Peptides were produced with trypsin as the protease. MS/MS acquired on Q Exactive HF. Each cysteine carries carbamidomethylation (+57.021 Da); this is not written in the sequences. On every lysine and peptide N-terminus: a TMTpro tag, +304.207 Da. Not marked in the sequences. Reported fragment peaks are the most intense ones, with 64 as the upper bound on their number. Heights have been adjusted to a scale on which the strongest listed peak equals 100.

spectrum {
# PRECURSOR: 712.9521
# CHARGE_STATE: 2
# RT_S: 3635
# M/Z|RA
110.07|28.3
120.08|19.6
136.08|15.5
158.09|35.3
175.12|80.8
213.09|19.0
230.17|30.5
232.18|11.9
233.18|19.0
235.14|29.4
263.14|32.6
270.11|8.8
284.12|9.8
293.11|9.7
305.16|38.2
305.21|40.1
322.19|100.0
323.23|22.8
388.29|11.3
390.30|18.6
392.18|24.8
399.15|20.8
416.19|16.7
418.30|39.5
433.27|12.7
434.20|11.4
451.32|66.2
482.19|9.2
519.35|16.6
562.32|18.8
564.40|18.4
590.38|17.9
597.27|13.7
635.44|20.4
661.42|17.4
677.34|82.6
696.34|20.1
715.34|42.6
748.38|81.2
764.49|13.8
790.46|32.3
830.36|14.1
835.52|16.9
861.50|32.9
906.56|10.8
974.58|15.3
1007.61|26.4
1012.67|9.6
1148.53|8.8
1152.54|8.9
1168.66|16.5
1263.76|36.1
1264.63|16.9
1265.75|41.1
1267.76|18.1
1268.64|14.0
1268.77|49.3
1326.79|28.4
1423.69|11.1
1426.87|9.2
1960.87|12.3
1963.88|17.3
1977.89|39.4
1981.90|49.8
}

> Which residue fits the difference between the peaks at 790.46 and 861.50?
Observed difference: 71.04. Matching residue: alanine (A). Residue mass: 71.04.

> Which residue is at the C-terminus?
Lysine, symbol K.

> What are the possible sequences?
ITAAEALK, probability 0.90; or LTAAEALK, probability 0.05

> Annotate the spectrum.
451.32: y1, 305.21: whole tag, 418.30: b1, 861.50: b6, 790.46: b5, 1007.61: y7, 635.44: y3, 390.30: a1, 564.40: y2, 590.38: b3, 661.42: b4, 835.52: y5, 519.35: b2, 974.58: b7, 764.49: y4, 906.56: y6